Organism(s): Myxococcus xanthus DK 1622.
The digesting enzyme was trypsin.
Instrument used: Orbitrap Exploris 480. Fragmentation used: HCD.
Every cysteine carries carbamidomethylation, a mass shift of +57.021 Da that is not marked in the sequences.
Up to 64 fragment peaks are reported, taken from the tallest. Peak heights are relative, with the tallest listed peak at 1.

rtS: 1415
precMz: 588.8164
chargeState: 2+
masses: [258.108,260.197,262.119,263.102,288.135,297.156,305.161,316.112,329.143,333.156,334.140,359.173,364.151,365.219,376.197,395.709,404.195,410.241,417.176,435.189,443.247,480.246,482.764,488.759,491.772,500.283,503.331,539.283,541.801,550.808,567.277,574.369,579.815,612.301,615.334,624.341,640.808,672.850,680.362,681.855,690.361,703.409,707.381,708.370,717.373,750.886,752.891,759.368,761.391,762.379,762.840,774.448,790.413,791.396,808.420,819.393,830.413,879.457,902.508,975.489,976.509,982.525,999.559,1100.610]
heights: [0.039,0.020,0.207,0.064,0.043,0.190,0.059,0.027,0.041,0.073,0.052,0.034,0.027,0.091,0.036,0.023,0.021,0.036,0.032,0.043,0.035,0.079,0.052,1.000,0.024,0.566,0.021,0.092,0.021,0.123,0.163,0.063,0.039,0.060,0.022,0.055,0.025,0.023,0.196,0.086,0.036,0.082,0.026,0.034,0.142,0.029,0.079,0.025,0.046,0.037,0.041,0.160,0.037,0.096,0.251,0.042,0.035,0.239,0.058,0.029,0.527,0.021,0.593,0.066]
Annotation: 365.219 is y3; 480.246 is y4; 567.277 is y5; 680.362 is y6; 808.420 is y7; 879.457 is y8; 976.509 is y9; 488.759 is y9++; 539.283 is y10++; 790.413 is y7-H2O; 791.396 is y7-NH3; 395.709 is y7-H2O++; 579.815 is prec-H2O++; 263.102 is DF internal; 297.156 is PAQ internal; 334.140 is DFA internal; 410.241 is PAQL internal; 612.301 is PAQLSD internal
First choice: VTPAQLSDFAK
Confidence in the match: confident, 99%
Modified residues: none | Precursor mass error: -0.3 ppm | Species: Myxococcus xanthus | Residues the ladder does not order: F9-K11
Further peaks fit a co-eluting peptide: GGFAADFTPQAEASLKR, 3+, precursor 589.30. Ions: 262.119 is b3; 333.156 is b4; 404.195 is b5; 503.331 is y4; 574.369 is y5; 703.409 is y6; 774.448 is y7; 902.508 is y8; 999.559 is y9; 1100.610 is y10